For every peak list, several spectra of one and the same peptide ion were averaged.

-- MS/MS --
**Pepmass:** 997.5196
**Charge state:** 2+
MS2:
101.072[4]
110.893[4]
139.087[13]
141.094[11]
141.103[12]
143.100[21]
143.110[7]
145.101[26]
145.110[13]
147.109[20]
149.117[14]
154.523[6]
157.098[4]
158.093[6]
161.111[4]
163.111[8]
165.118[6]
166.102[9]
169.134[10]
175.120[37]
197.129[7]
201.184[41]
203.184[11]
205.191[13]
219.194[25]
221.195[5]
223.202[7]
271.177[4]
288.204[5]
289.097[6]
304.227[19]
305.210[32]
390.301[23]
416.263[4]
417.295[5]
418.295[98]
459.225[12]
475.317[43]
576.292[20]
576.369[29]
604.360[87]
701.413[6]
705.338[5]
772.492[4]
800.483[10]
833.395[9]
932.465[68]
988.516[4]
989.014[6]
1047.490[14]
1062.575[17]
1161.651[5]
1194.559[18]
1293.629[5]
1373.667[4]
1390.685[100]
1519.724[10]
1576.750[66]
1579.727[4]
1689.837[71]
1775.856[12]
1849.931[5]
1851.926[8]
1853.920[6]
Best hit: (itraq8)-LGEPVFDVQEC(cam)QIR [0.99]
Elemental formula: C80[13C]7H140N23[15N]O27S; Calculated mass: 1993.0246 Da; Bonds covered: 13 of 13; Protein match: DNA-directed RNA polymerase subunit beta (rpoB, P0A8V2); Protein positions: 75-88; Order not shown by the fragments: none
Marked peaks:
175.120  y1
288.204  y2
416.263  y3
576.292  y4
705.338  y5
833.395  y6
932.465  y7
1047.490  y8
1194.559  y9
1293.629  y10
1390.685  y11
1519.724  y12
1576.750  y13
418.295  b1
475.317  b2
604.360  b3
701.413  b4
800.483  b5
1062.575  b7
1161.651  b8
158.093  y1-NH3
271.177  y2-NH3
1373.667  y11-NH3
390.301  a1
576.369  a3
772.492  a5
988.516  precursor-H2O 2+
989.014  precursor-NH3 2+
169.134  int. PV-CO
197.129  int. PV
289.097  int. C(cam)Q
459.225  int. PVFD
101.072  Imm-Q
305.210  intact tag

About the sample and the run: Organism(s): Escherichia coli. How were the ions fragmented? By HCD.